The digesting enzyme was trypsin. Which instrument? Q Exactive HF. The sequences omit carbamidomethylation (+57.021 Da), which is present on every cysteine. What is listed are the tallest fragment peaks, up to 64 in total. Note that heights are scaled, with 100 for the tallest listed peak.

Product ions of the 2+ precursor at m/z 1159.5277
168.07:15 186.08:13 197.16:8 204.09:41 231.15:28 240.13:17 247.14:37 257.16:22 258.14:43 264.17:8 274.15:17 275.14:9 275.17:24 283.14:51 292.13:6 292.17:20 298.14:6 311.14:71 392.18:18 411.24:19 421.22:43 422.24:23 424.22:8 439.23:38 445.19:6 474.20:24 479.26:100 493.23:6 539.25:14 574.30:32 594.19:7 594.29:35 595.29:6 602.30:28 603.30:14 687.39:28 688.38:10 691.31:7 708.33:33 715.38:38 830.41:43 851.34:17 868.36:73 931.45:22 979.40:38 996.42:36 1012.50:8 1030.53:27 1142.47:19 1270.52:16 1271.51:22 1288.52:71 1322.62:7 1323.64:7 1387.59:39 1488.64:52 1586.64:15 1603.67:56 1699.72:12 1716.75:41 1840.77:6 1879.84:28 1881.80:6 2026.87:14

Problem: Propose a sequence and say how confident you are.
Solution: KYFYLDTVEYQCNDGFQK
P(correct): 99%

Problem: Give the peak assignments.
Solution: 257.16 -> y2-H2O; 258.14 -> y2-NH3; 264.17 -> a2; 274.15 -> b2-H2O; 275.14 -> b2-NH3; 275.17 -> y2; 283.14 -> internal YF-CO; 292.13 -> internal YQ; 292.17 -> b2; 311.14 -> internal YF; 392.18 -> internal YLD; 411.24 -> a3; 421.22 -> b3-H2O; 422.24 -> y3; 424.22 -> internal FYL; 439.23 -> b3; 445.19 -> internal DTVE; 474.20 -> internal YFY; 479.26 -> y4; 493.23 -> internal YLDT; 539.25 -> internal FYLD; 574.30 -> a4; 594.29 -> y5; 602.30 -> b4; 687.39 -> a5; 691.31 -> y6-NH3; 708.33 -> y6; 715.38 -> b5; 830.41 -> b6; 851.34 -> y7-NH3; 868.36 -> y7; 931.45 -> b7; 979.40 -> y8-NH3; 996.42 -> y8; 1030.53 -> b8; 1270.52 -> y10-H2O; 1271.51 -> y10-NH3; 1288.52 -> y10; 1322.62 -> b10; 1387.59 -> y11; 1488.64 -> y12; 1586.64 -> y13-NH3; 1603.67 -> y13; 1699.72 -> y14-NH3; 1716.75 -> y14; 1879.84 -> y15; 2026.87 -> y16